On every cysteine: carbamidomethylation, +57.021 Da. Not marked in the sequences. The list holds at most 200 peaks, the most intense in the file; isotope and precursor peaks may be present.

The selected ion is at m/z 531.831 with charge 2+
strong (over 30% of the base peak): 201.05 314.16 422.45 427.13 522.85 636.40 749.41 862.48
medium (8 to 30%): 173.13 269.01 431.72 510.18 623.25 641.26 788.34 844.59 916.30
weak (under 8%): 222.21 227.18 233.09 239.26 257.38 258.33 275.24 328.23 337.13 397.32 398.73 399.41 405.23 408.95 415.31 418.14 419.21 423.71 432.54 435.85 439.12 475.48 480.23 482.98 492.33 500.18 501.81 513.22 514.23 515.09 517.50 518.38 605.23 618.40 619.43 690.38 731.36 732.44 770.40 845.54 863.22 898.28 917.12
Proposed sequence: SLLLTLFQK
Confidence: firm
Runners-up: -
Monoisotopic mass: 1061.6485 Da
Explained intensity: 85%
Bonds covered: 6 of 8
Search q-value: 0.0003
Residues the ladder does not order: S1-L2, T5-L6
Fragment ions: a2+ at 173.13, b2+ at 201.05, y2+ at 275.24, b3+ at 314.16, y3-NH3+ at 405.23, y3+ at 422.45, b4+ at 427.13, y7++ at 431.72, b5-H2O+ at 510.18, y4-NH3+ at 518.38, precursor-H2O++ at 522.85, y5-NH3+ at 619.43, b6-H2O+ at 623.25, y5+ at 636.40, b6+ at 641.26, y6-H2O+ at 731.36, y6-NH3+ at 732.44, y6+ at 749.41, b7-H2O+ at 770.40, b7+ at 788.34, y7-H2O+ at 844.59, y7+ at 862.48, b8+ at 916.30, b8+ 13C at 917.12

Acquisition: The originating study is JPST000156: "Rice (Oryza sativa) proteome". The sample was sourced from Oryza sativa. Sample conditions: material: undifferentiated cultured cells; extract: tryptic digest. The proteins had been digested by trypsin. Instrument for these spectra: LTQ Orbitrap. Low-resolution MS/MS; allow 0.5 m/z on fragment masses.